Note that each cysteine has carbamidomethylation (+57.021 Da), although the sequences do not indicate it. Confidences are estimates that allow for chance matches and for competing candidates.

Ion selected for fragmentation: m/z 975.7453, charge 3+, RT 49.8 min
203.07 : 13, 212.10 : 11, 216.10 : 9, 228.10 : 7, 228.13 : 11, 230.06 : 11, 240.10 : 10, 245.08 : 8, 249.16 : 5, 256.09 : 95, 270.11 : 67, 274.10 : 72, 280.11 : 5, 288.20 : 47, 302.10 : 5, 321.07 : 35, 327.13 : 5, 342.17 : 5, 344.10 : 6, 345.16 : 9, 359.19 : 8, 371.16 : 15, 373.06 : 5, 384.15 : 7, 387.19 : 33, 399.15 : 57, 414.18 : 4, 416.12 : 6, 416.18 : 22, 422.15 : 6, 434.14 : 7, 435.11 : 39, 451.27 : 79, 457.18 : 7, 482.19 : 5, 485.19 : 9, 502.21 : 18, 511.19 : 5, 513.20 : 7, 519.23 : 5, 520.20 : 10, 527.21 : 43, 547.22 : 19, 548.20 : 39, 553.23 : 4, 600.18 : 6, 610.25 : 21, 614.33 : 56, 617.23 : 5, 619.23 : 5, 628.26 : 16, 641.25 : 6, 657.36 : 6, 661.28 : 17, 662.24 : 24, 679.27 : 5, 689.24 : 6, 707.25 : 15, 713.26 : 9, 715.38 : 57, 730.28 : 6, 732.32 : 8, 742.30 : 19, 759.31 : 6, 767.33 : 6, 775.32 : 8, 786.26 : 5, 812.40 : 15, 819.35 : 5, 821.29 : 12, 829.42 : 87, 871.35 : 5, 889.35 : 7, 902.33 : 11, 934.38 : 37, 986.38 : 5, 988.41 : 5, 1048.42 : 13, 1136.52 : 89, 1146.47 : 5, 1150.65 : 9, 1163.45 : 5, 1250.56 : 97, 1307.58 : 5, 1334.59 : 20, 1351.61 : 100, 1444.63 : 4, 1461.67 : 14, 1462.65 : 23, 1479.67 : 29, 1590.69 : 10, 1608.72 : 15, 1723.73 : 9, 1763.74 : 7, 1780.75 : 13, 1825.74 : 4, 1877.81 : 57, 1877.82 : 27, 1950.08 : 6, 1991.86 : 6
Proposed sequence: DSALCCNLNPGDEQTNCFNTYYLR (almost certain, 99%)
Mods: only the fixed ones | Precursor error: -0.8 ppm | Matched intensity: 76% | Cleavages seen: 20 of 23 | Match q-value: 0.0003
Fragment assignments:
- b2, 203.07
- internal-NP, 212.10
- internal-TN, 216.10
- internal-NL, 228.13
- internal-DE, 245.08
- b3-18, 256.09
- internal-PGD, 270.11
- b3, 274.10
- y2, 288.20
- internal-GDE, 302.10
- internal-CC, 321.07
- internal-YY, 327.13
- internal-ALC, 345.16
- a4, 359.19
- internal-NPGD, 384.15
- b4, 387.19
- internal-PGDE, 399.15
- internal-NCF, 422.15
- internal-CCN, 435.11
- y3, 451.27
- internal-CNLN, 502.21
- a5, 519.23
- internal-PGDEQ, 527.21
- b5, 547.22
- internal-LCCN, 548.20
- y4, 614.33
- b6-18, 689.24
- b6, 707.25
- y5, 715.38
- b7, 821.29
- y6, 829.42
- b8, 934.38
- b9, 1048.42
- y8, 1136.52
- y9, 1250.56
- y10-17, 1334.59
- y10, 1351.61
- y11-18, 1461.67
- y11-17, 1462.65
- y11, 1479.67
- y12, 1608.72
- y13, 1723.73
- y14-17, 1763.74
- y14, 1780.75
- y15, 1877.81
- y16, 1991.86

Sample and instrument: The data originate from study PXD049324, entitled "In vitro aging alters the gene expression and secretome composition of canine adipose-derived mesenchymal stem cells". Sample from Canis lupus familiaris. Experimental condition: strain: adipose-derived mesenchymal stem cells; material: secretome (conditioned culture medium); health: healthy donor; medium: serum-free DMEM low glucose, 48 h; extract: TCA/deoxycholate protein precipitation, trypsin digest. The peptides come from proteins digested with trypsin. Run on Q Exactive Plus.